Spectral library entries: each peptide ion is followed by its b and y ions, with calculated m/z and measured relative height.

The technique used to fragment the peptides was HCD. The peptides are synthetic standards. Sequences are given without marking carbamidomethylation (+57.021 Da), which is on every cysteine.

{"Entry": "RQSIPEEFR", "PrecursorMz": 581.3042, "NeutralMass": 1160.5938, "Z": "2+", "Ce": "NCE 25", "peaks": [[175.119, 128, "y1"], [285.167, 10, "b2"], [291.672, 5, "b5++"], [322.187, 999, "y2"], [339.166, 7, "y5++"], [372.199, 16, "b3"], [420.714, 13, "b7++"], [451.230, 150, "y3"], [485.283, 129, "b4"], [494.248, 11, "b8++"], [677.325, 48, "y5"], [711.378, 170, "b6"], [790.409, 20, "y6"], [840.421, 693, "b7"], [877.441, 34, "y7"], [987.489, 87, "b8"], [1005.500, 120, "y8"]]}

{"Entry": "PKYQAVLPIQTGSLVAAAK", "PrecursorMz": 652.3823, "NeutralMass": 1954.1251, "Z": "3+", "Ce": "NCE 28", "peaks": [[147.113, 27, "y1"], [218.150, 52, "y2"], [226.155, 92, "b2"], [289.187, 67, "y3"], [344.195, 19, "b6++"], [360.224, 158, "y4"], [389.218, 72, "b3"], [400.737, 88, "b7++"], [409.243, 26, "y9++"], [449.263, 311, "b8++"], [459.293, 132, "y5"], [473.272, 98, "y10++"], [505.805, 26, "b9++"], [569.835, 347, "b10++"], [572.377, 69, "y6"], [578.340, 395, "y12++"], [588.314, 92, "b5"], [620.358, 82, "b11++"], [634.882, 172, "y13++"], [659.409, 180, "y7"], [687.382, 384, "b6"], [692.385, 17, "b13++"], [716.430, 561, "y8"], [798.461, 113, "b15++"], [800.466, 999, "b7"], [817.478, 935, "y9"], [897.519, 67, "b8"], [945.536, 572, "y10"], [1010.603, 383, "b9"], [1058.620, 94, "y11"], [1138.662, 98, "b10"], [1155.673, 165, "y12"]]}

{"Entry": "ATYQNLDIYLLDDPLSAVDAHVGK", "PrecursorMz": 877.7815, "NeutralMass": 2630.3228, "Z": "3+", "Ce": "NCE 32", "peaks": [[173.092, 160, "b2"], [204.134, 199, "y2"], [303.203, 192, "y3"], [336.155, 30, "b3"], [363.201, 25, "y7++"], [440.262, 290, "y4"], [442.235, 22, "y9++"], [464.214, 90, "b4"], [498.777, 15, "y10++"], [511.299, 371, "y5"], [547.304, 404, "y11++"], [578.257, 87, "b5"], [604.817, 67, "y12++"], [626.326, 372, "y6"], [662.331, 44, "y13++"], [691.341, 129, "b6"], [718.873, 72, "y14++"], [725.394, 335, "y7"], [775.415, 63, "y15++"], [796.431, 429, "y8"], [806.368, 172, "b7"], [856.946, 68, "y16++"], [883.463, 854, "y9"], [913.488, 17, "y17++"], [919.452, 207, "b8"], [971.002, 30, "y18++"], [996.547, 233, "y10"], [1027.544, 25, "y19++"], [1082.515, 175, "b9"], [1093.600, 999, "y11"], [1195.599, 77, "b10"], [1208.627, 299, "y12"], [1308.683, 18, "b11"], [1323.654, 484, "y13"], [1436.738, 292, "y14"], [1549.822, 93, "y15"], [1712.885, 85, "y16"], [1825.969, 16, "y17"]]}

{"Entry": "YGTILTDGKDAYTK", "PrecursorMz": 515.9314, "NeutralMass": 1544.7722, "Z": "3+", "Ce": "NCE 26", "peaks": [[147.113, 789, "y1"], [221.092, 280, "b2"], [248.160, 54, "y2"], [322.140, 163, "b3"], [391.706, 219, "y7++"], [449.219, 192, "y8++"], [482.261, 83, "y4"], [499.743, 272, "y9++"], [556.285, 998, "y10++"], [597.288, 61, "y5"], [612.827, 450, "y11++"], [663.351, 559, "y12++"], [691.862, 999, "y13++"], [897.431, 130, "y8"], [998.479, 137, "y9"], [1111.563, 57, "y10"]]}

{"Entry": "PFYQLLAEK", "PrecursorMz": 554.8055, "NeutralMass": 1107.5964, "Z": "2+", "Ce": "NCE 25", "peaks": [[147.113, 101, "y1"], [245.128, 536, "b2"], [276.155, 62, "y2"], [347.193, 155, "y3"], [408.192, 109, "b3"], [432.745, 20, "y7++"], [460.277, 109, "y4"], [506.279, 31, "y8++"], [536.250, 92, "b4"], [573.361, 140, "y5"], [649.334, 100, "b5"], [701.419, 184, "y6"], [762.419, 78, "b6"], [833.456, 47, "b7"], [864.483, 999, "y7"], [962.498, 42, "b8"], [1011.551, 400, "y8"]]}

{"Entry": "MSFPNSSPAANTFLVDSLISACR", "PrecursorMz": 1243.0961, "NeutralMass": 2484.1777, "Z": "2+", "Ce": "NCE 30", "peaks": [[175.119, 264, "y1"], [219.080, 57, "b2"], [335.150, 165, "y2"], [406.187, 248, "y3"], [493.219, 820, "y4"], [606.303, 306, "y5"], [719.387, 185, "y6"], [806.419, 775, "y7"], [867.946, 328, "y16++"], [921.446, 853, "y8"], [1020.514, 507, "y9"], [1060.526, 999, "y20++"], [1133.598, 479, "y10"], [1134.060, 241, "y21++"], [1280.667, 423, "y11"], [1381.714, 284, "y12"], [1495.757, 303, "y13"], [1566.794, 284, "y14"], [1734.884, 829, "y16"]]}

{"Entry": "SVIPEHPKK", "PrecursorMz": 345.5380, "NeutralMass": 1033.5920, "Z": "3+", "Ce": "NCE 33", "peaks": [[147.113, 373, "y1"], [187.108, 433, "b2"], [255.163, 63, "y4++"], [275.208, 249, "y2"], [368.211, 622, "y6++"], [372.261, 999, "y3"], [424.753, 20, "y7++"], [474.287, 23, "y8++"], [509.319, 310, "y4"], [638.362, 243, "y5"], [735.415, 668, "y6"]]}

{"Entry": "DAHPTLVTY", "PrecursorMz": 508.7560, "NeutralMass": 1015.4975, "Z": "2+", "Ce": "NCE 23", "peaks": [[182.081, 713, "y1"], [283.129, 764, "y2"], [324.130, 82, "b3"], [367.695, 38, "b7++"], [382.197, 23, "y3"], [418.219, 145, "b8++"], [522.231, 13, "b5"], [635.315, 201, "b6"], [734.383, 999, "b7"], [835.431, 704, "b8"]]}

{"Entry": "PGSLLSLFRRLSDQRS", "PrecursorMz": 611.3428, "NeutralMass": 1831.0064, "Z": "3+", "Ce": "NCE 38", "peaks": [[106.050, 76, "y1"], [155.081, 204, "b2"], [242.114, 273, "b3"], [262.151, 28, "y2"], [355.198, 51, "b4"], [390.210, 999, "y3"], [431.230, 67, "y7++"], [468.282, 35, "b5"], [639.357, 53, "y10++"], [664.396, 39, "b12++"], [682.873, 39, "y11++"], [705.353, 63, "y6"], [721.909, 896, "b13++"], [739.415, 103, "y12++"], [795.957, 51, "y13++"], [815.466, 82, "b8"], [867.984, 121, "y15++"]]}

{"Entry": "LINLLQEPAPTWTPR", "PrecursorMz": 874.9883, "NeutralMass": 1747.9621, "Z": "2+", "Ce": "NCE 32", "peaks": [[175.119, 15, "y1"], [227.175, 134, "b2"], [272.172, 79, "y2"], [341.218, 644, "b3"], [373.219, 66, "y3"], [454.302, 260, "b4"], [463.248, 6, "y8++"], [559.299, 21, "y4"], [567.386, 46, "b5"], [660.346, 12, "y5"], [695.445, 18, "b6"], [757.399, 138, "y6"], [824.488, 35, "b7"], [828.436, 36, "y7"], [925.489, 999, "y8"], [1054.532, 306, "y9"], [1182.590, 428, "y10"], [1295.674, 236, "y11"], [1408.758, 47, "y12"], [1522.801, 36, "y13"]]}

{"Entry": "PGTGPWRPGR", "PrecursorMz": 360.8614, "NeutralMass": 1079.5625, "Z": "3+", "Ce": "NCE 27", "peaks": [[155.081, 58, "b2"], [165.100, 11, "y3++"], [175.119, 104, "y1"], [232.140, 12, "y2"], [256.129, 11, "b3"], [329.193, 97, "y3"], [384.717, 41, "y6++"], [413.228, 104, "y7++"], [453.733, 13, "b9++"], [463.751, 197, "y8++"], [485.294, 11, "y4"], [492.262, 999, "y9++"]]}

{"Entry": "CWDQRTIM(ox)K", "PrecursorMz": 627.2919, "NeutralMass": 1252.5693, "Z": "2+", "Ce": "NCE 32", "peaks": [[147.113, 480, "y1"], [294.148, 664, "y2"], [347.117, 360, "b2"], [396.723, 129, "y6++"], [407.232, 92, "y3"], [424.179, 399, "b6++"], [454.237, 78, "y7++"], [462.144, 346, "b3"], [480.721, 116, "b7++"], [508.280, 58, "y4"], [547.277, 100, "y8++"], [554.239, 76, "b8++"], [664.381, 135, "y5"], [746.304, 165, "b5"], [792.440, 511, "y6"], [847.352, 371, "b6"], [907.467, 838, "y7"], [960.436, 999, "b7"], [1093.546, 123, "y8"], [1107.471, 217, "b8"]]}